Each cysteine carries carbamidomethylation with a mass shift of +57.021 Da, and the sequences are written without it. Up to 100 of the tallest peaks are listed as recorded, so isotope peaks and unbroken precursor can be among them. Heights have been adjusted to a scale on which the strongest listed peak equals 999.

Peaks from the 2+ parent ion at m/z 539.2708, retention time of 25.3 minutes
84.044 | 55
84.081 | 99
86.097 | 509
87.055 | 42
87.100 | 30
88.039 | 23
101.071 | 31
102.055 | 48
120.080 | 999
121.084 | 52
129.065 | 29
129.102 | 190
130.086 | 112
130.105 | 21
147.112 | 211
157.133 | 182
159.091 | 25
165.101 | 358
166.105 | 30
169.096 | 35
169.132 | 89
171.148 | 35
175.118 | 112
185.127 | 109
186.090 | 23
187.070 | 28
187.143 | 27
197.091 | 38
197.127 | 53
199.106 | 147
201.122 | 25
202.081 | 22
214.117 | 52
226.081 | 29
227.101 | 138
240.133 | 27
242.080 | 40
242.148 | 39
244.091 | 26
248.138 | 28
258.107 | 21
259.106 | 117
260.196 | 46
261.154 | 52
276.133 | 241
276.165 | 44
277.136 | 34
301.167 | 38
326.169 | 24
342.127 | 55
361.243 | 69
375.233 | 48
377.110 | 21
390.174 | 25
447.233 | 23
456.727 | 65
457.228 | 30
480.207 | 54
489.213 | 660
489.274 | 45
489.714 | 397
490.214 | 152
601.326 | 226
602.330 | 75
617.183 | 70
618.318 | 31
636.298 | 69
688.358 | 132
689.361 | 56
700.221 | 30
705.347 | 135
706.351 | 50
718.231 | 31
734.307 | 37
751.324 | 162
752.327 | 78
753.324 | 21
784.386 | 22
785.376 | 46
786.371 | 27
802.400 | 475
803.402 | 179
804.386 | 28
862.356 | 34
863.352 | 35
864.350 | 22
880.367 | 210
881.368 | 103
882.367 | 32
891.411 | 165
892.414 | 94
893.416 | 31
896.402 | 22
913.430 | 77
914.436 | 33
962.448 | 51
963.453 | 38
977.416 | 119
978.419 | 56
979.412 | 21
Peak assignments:
- 175.118: y1
- 276.165: y2
- 375.233: y3
- 601.326: y5
- 301.167: y5^2
- 688.358: y6
- 802.400: y7
- 276.133: b2
- 390.174: b3
- 784.386: y7-H2O
- 785.376: y7-NH3
- 913.430: y8-NH3
- 456.727: y8-H2O^2
- 259.106: b2-NH3
- 248.138: a2
- 326.169: internal PEV
- 84.044: imm(E-H2O)
- 87.055: imm(N)
- 101.071: imm(Q)
- 102.055: imm(E)
- 120.080: imm(F)
- 121.084: imm(F) M+1
- 277.136: b2 M+1
- 457.228: y8-H2O^2 M+1
- 602.330: y5 M+1
- 689.361: y6 M+1
- 803.402: y7 M+1
- 914.436: y8-NH3 M+1
Matches:
1. FQNSPEVTR | 99%
Chemical formula: C46H72N14O16
Calculated mass: 1076.5251 Da
Mass error: +1.8 ppm
Matched intensity: 35%
Cleavages seen: 6 of 8
Protein match: Envoplakin-like (LOC115575925, A0A671TZM8)
Residues whose order the peaks leave open: F1-Q2, P5-E6

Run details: Taxon: Sparus aurata. Conditions of this sample: material: skin mucus; treatment: repeated net-handling. Protease: trypsin. Instrument used: Q Exactive.